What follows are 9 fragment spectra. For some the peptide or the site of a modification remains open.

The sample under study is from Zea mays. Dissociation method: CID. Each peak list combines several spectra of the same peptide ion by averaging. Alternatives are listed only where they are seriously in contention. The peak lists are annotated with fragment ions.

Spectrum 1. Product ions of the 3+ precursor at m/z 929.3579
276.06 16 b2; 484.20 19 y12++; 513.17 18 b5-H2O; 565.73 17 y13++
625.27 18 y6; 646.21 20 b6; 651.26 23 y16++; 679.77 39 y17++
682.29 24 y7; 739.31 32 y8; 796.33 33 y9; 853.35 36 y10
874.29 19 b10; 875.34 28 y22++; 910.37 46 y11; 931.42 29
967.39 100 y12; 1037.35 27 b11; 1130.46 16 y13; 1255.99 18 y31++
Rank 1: DC(+57.02)PSADGGGGYGGGGYGGGGYGGGGGGGGGC(+57.02)FK
Reliability: 0.90
PTMs: carbamidomethylation on C2 and carbamidomethylation on C31
Elemental formula: C113H156N36O44S2
Calculated mass: 2785.0518 Da

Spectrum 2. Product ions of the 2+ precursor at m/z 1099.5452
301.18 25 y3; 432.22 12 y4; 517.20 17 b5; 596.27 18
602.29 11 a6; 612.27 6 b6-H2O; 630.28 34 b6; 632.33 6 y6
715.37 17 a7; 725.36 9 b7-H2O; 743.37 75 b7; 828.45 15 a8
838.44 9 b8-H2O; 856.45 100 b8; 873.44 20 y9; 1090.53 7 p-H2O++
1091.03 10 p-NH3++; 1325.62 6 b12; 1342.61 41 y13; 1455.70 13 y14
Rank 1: C(+57.02)GLGELILPENEPGSSIMPGK
Reliability: 0.90
PTMs: carbamidomethylation on C1
Elemental formula: C94H156N24O32S2
Calculated mass: 2197.0759 Da

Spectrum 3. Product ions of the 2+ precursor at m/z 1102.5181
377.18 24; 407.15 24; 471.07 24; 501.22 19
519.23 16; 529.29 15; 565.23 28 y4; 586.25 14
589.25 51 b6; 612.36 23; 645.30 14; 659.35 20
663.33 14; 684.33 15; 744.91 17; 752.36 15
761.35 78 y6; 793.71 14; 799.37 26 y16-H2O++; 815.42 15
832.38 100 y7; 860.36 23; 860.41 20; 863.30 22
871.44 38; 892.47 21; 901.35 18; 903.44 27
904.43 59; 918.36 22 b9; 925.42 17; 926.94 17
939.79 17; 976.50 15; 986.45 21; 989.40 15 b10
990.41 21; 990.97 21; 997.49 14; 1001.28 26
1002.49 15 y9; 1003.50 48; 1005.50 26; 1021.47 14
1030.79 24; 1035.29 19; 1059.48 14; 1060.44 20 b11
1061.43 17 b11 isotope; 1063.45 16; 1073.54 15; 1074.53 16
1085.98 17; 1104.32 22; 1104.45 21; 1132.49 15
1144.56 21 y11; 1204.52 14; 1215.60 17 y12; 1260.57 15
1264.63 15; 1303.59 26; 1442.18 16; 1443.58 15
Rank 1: APSFGEEEAAAAAVAAPVC(+57.02)TER
Reliability: 0.90
PTMs: carbamidomethylation on C19
Elemental formula: C93H146N26O34S
Calculated mass: 2203.0215 Da

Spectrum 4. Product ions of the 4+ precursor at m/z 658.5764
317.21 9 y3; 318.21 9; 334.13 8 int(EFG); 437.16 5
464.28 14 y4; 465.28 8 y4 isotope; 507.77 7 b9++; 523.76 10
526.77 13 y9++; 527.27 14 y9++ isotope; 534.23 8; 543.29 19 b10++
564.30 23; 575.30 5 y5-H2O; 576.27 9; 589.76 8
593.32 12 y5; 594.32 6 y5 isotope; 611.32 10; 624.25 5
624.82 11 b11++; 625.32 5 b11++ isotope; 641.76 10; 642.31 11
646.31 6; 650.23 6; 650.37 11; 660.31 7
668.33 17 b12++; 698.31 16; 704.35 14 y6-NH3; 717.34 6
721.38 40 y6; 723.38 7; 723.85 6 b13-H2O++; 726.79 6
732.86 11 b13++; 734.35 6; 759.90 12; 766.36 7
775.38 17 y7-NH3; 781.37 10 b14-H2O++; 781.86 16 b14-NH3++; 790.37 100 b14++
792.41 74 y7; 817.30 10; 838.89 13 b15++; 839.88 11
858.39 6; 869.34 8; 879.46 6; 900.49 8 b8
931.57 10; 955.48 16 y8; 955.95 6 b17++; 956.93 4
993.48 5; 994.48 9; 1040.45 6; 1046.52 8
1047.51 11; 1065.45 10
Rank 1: AILQTVHHNAYSEDPYAQEFGIK
Reliability: 0.99
PTMs: none
Elemental formula: C119H175N31O37
Calculated mass: 2630.2765 Da

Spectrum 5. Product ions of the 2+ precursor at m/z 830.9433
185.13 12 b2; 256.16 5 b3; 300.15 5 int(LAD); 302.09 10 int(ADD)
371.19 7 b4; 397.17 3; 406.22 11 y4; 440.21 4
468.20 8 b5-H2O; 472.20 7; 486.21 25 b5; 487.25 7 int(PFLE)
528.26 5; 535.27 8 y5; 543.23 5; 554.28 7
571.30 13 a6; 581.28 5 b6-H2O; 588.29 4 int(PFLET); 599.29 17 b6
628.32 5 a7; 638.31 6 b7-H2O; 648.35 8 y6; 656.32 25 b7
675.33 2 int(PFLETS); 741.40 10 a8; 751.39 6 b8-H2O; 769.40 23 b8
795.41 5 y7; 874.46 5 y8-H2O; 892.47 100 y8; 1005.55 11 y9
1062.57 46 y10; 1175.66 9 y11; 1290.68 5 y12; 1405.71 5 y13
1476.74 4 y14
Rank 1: ALADDIGIPFLETSAK
Reliability: 0.99
PTMs: none
Elemental formula: C75H121N17O25
Calculated mass: 1659.8720 Da

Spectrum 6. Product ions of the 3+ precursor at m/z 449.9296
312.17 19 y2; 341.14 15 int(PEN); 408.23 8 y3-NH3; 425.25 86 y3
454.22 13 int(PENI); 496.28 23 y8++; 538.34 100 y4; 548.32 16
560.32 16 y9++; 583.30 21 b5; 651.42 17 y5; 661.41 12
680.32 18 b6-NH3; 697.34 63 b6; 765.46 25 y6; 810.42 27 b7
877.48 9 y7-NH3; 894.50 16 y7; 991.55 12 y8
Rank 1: DLKPENILLHR
Reliability: 0.99
PTMs: none
Elemental formula: C60H102N18O17
Calculated mass: 1346.7670 Da

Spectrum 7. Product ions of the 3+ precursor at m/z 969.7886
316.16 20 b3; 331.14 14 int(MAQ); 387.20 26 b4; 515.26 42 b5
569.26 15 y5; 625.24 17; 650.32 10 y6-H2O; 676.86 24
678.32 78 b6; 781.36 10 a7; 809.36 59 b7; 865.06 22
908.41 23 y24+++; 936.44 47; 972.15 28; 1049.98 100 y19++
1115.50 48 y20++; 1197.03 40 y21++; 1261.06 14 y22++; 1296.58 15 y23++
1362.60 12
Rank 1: AIMAQYMPLDNQEGANQHQVVHANDI
Reliability: 0.60
Other candidates: something else, 0.40

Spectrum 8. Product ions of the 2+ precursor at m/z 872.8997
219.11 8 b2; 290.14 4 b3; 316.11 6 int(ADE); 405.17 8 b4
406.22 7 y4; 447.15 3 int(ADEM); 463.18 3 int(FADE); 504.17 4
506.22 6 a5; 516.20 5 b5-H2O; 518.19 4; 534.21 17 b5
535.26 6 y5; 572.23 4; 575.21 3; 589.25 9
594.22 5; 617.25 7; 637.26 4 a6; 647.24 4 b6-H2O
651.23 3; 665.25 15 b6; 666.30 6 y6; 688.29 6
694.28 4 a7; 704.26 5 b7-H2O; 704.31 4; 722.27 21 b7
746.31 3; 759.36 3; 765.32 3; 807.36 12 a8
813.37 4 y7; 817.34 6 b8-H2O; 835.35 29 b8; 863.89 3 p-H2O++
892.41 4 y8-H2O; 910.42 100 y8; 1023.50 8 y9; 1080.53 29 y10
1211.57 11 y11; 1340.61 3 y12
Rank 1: AFADEMGIPFMETSAK
Reliability: 0.99
PTMs: none
Elemental formula: C77H117N17O25S2
Calculated mass: 1743.7848 Da

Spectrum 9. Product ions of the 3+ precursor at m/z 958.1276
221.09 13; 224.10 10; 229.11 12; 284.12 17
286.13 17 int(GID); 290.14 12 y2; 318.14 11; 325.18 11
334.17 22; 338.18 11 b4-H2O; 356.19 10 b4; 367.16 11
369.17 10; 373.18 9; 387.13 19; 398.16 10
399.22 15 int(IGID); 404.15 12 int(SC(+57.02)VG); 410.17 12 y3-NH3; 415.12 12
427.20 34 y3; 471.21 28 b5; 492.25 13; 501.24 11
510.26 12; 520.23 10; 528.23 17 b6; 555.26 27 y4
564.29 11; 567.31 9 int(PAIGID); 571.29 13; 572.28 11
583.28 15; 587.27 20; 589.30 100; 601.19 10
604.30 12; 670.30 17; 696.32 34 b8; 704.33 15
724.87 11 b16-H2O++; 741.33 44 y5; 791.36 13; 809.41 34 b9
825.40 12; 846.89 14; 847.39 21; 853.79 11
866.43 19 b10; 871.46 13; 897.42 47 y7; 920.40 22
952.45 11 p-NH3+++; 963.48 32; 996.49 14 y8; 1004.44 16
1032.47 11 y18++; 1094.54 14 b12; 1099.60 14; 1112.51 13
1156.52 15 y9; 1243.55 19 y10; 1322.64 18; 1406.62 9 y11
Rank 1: (+42.01)-AGKGDGPAIGIDLGTTYSC(+57.02)VGVWQHDR
Reliability: 0.99
PTMs: acetylation on the N-terminus and carbamidomethylation on C19
Elemental formula: C124H190N36O41S
Calculated mass: 2871.3610 Da